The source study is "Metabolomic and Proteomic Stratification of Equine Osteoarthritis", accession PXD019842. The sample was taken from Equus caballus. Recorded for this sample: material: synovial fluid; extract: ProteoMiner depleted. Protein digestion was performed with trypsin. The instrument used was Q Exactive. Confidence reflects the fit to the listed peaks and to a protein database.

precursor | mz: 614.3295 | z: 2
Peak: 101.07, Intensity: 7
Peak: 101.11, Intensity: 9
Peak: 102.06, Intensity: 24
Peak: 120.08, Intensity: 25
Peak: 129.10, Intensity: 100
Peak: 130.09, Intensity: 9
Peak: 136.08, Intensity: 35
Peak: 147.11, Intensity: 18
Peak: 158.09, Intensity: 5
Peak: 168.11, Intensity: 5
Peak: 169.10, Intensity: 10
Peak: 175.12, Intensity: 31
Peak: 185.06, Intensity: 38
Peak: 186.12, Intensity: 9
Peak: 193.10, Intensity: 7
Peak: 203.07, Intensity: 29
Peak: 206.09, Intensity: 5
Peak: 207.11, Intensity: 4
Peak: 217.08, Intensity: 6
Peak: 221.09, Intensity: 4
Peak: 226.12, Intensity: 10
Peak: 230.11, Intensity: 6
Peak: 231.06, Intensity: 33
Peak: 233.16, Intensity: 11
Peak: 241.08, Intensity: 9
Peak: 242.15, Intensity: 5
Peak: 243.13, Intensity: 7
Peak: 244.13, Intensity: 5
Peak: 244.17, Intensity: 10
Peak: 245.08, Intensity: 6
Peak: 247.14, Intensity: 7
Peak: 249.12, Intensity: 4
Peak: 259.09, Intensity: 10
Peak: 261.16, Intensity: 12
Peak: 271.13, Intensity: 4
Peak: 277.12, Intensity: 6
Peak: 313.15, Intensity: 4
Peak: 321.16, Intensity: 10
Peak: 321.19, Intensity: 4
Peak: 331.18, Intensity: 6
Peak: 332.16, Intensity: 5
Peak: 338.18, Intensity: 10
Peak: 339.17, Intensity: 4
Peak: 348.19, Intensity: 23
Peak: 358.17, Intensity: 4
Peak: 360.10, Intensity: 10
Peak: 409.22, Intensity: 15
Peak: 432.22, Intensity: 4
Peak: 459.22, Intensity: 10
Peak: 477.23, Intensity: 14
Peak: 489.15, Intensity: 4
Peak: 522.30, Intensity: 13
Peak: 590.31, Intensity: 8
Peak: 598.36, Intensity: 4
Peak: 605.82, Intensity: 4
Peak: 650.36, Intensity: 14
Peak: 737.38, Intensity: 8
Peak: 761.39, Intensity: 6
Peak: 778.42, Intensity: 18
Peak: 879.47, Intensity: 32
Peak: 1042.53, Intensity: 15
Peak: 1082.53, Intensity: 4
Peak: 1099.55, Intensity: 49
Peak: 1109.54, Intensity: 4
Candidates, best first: {"KGYTQQLAYR": "99%"}
Modified residues: none | Elemental formula: C55H86N16O16 | Theoretical neutral mass: 1226.6408 Da | Precursor error: +3.0 ppm | Matched intensity: 39% | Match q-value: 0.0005 | Order not fixed by the main ion series: none
Marked peaks:
101.07,imm Q
101.11,a1
136.08,imm Y
158.09,y1-NH3
168.11,b2-H2O
169.10,b2-NH3
175.12,y1
186.12,b2
321.16,y2-NH3
321.19,a3
331.18,b3-H2O
332.16,b3-NH3
338.18,y2
358.17,TQQ internal
409.22,y3
432.22,b4-H2O
522.30,y4
605.82,parent-NH3^2
650.36,y5
761.39,y6-NH3
778.42,y6
879.47,y7
1042.53,y8
1082.53,y9-NH3
1099.55,y9
Probably co-isolated: DDEEFIESNK, 2+, precursor 613.27. Ions: y1 147.11, b2 231.06, y2 261.16, y3 348.19, b3 360.10, y4 477.23, b4 489.15, y5 590.31, y6 737.38